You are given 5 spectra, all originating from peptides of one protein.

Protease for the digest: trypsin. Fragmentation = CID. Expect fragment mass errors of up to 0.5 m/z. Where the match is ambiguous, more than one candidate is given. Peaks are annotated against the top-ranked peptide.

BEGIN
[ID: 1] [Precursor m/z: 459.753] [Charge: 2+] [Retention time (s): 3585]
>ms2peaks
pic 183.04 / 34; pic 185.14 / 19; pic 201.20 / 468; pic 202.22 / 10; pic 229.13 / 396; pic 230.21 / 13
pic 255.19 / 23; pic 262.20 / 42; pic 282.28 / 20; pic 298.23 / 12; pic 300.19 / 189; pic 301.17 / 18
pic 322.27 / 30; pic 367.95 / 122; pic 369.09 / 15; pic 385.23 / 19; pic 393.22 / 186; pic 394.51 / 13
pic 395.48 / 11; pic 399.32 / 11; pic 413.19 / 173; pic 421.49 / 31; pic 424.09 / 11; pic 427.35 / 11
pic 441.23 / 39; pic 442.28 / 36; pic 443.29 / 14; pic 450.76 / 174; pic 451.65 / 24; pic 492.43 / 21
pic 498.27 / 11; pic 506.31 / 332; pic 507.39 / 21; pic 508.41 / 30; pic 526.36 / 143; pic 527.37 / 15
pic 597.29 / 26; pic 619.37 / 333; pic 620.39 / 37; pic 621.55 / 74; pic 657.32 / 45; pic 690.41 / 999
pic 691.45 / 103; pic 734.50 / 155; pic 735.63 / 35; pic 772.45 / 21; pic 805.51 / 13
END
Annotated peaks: 201.20 [a2] | 229.13 [b2] | 262.20 [y2] | 282.28 [b3-H2O] | 300.19 [b3] | 393.22 [y3] | 413.19 [b4] | 450.76 [precursor-H2O²⁺] | 506.31 [y4] | 507.39 [y4 iso1] | 508.41 [b5-H2O] | 526.36 [b5] | 527.37 [b5 iso1] | 619.37 [y5] | 620.39 [y5 iso1] | 657.32 [b6] | 690.41 [y6] | 691.45 [y6 iso1] | 772.45 [b7]
Suggested sequence: DLALIMDK [99%]

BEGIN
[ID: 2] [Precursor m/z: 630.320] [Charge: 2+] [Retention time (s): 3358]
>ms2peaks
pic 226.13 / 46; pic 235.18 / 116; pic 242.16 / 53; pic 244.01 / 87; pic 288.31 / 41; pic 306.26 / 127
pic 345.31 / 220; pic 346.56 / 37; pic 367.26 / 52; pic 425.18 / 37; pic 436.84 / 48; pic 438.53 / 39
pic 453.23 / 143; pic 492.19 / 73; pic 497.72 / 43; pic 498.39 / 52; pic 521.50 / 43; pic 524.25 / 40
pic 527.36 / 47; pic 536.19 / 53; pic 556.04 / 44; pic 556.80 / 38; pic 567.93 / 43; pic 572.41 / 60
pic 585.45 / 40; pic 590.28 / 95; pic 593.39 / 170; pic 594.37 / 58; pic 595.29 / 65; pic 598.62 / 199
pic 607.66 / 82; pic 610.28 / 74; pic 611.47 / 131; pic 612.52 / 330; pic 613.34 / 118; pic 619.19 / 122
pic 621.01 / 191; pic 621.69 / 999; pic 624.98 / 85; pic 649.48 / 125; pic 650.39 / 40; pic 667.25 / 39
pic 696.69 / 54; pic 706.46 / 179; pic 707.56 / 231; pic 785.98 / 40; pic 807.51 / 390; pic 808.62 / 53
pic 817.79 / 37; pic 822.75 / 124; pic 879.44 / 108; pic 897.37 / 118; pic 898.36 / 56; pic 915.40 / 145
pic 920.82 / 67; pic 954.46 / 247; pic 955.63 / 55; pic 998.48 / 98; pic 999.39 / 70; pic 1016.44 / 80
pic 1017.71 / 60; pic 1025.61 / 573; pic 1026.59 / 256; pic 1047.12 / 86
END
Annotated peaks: 226.13 [y2-H2O] | 235.18 [b2] | 306.26 [b3] | 345.31 [y3] | 425.18 [a4] | 453.23 [b4] | 492.19 [y4] | 536.19 [b5-H2O] | 593.39 [y5] | 594.37 [y5 iso1] | 621.69 [precursor-H2O²⁺] | 667.25 [b6] | 706.46 [y6] | 807.51 [y7] | 808.62 [y7 iso1] | 897.37 [b8-H2O] | 898.36 [b8-H2O iso1] | 915.40 [b8] | 954.46 [y8] | 955.63 [y8 iso1] | 998.48 [b9-H2O] | 999.39 [b9-H2O iso1] | 1016.44 [b9] | 1025.61 [y9] | 1026.59 [y9 iso1]
Suggested sequence: SM[+15.9949]AFTITFTPK [99%]

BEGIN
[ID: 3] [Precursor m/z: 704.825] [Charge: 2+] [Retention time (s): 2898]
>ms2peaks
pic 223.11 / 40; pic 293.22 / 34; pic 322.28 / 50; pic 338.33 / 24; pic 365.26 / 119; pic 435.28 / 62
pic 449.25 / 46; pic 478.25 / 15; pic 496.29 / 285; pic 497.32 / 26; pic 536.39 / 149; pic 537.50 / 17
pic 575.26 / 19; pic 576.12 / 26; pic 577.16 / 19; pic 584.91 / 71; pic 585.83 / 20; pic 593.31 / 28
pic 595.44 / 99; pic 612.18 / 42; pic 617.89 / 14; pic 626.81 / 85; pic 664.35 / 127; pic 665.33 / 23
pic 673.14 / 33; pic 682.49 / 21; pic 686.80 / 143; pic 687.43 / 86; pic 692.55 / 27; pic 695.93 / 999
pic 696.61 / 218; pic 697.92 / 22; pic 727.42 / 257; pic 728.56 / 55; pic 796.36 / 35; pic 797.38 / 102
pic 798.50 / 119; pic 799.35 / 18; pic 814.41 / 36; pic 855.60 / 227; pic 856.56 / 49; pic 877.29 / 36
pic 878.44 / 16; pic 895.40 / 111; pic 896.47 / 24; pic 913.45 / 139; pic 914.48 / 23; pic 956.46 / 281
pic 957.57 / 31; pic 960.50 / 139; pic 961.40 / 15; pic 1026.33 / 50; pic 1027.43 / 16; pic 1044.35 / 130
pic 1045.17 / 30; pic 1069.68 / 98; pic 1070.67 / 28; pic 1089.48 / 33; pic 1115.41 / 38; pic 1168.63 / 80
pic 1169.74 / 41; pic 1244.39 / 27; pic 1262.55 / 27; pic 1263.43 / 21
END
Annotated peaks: 365.26 [y3] | 449.25 [b4] | 478.25 [y4-H2O] | 496.29 [y4] | 497.32 [y4 iso1] | 536.39 [y9-H2O²⁺] | 595.44 [y5] | 612.18 [b5] | 626.81 [y10²⁺] | 695.93 [precursor-H2O²⁺] | 796.36 [b7-H2O] | 797.38 [y7] | 814.41 [b7] | 895.40 [b8-H2O] | 896.47 [b8-H2O iso1] | 913.45 [b8] | 914.48 [b8 iso1] | 960.50 [y8] | 961.40 [y8 iso1] | 1044.35 [b9] | 1045.17 [b9 iso1] | 1089.48 [y9] | 1115.41 [b10] | 1262.55 [b11] | 1263.43 [b11 iso1]
Suggested sequence: GVYEYTTVMAM[+15.9949]K [90%]

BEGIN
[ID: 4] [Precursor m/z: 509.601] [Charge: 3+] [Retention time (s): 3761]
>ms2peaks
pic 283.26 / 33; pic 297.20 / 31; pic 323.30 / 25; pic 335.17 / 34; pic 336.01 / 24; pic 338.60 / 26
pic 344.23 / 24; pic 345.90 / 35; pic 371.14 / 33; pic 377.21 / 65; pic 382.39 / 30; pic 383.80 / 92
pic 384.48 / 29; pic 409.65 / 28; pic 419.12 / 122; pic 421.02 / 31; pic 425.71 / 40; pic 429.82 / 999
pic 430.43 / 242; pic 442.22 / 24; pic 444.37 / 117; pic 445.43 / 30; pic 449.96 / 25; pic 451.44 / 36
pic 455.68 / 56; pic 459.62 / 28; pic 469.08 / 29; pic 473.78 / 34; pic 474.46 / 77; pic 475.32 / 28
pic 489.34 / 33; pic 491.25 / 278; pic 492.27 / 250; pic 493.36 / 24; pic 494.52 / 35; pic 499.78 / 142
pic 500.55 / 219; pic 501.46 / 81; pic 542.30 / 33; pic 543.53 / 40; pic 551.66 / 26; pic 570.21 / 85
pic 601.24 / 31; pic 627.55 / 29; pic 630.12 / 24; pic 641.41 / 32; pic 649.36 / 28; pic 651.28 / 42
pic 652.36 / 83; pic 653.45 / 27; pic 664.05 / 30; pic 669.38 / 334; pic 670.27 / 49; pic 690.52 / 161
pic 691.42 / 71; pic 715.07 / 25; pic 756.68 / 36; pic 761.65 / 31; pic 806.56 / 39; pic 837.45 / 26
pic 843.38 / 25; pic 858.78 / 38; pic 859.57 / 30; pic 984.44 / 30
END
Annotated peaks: 345.90 [y6²⁺] | 383.80 [b6²⁺] | 419.12 [b7²⁺] | 429.82 [y8²⁺] | 444.37 [y4] | 445.43 [y4 iso1] | 543.53 [y5] | 570.21 [b4] | 652.36 [b5-NH3] | 653.45 [b5-NH3 iso1] | 669.38 [b5] | 670.27 [b5 iso1] | 690.52 [y6] | 691.42 [y6 iso1] | 761.65 [y7] | 837.45 [b7] | 984.44 [b8]
Suggested sequence: YYENVPAFVPLSK [99%]

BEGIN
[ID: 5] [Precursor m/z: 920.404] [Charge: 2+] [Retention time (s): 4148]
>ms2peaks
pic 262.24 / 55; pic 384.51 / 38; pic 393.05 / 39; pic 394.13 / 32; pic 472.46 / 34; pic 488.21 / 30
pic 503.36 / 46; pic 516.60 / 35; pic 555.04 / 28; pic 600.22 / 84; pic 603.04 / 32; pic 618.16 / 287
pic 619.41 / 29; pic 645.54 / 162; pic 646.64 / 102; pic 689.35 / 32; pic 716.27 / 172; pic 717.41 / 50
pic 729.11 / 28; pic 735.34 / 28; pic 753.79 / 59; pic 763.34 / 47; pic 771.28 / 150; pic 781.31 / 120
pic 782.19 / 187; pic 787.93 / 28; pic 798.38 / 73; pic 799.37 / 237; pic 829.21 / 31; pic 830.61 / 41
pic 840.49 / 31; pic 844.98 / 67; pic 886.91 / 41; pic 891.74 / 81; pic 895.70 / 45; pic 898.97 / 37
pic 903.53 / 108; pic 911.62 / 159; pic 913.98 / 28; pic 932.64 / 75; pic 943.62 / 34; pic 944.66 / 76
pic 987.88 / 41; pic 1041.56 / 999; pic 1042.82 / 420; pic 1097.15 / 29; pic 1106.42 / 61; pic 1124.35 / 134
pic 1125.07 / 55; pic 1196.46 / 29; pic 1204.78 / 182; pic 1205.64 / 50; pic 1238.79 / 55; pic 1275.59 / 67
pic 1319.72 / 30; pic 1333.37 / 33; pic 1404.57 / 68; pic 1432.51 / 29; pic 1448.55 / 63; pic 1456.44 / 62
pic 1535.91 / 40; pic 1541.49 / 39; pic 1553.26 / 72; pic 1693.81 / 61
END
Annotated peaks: 503.36 [b4-H2O] | 603.04 [y10²⁺] | 618.16 [b5-H2O] | 645.54 [y5] | 716.27 [y6] | 717.41 [y6 iso1] | 771.28 [a6] | 781.31 [b6-H2O] | 782.19 [b6-NH3] | 798.38 [y13²⁺] | 799.37 [b6] | 911.62 [precursor-H2O²⁺] | 944.66 [y8] | 1041.56 [y9] | 1106.42 [b9-H2O] | 1124.35 [b9] | 1204.78 [y10] | 1205.64 [y10 iso1] | 1319.72 [y11] | 1693.81 [y14-NH3]
Suggested sequence: EDM[+15.9949]EDYPDIAEEVIR [99%]

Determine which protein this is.
Phenylalanine--tRNA ligase beta subunit (pheT, A0A1M5ZK44, Butyrivibrio fibrisolvens).

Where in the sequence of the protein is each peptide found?
GVYEYTTVMAMK (379-390), EDMEDYPDIAEEVIR (469-483), YYENVPAFVPLSK (702-714), DLALIMDK (721-728), SMAFTITFTPK (766-776).

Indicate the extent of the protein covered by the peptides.
In residues: 59 of 806, or 7%.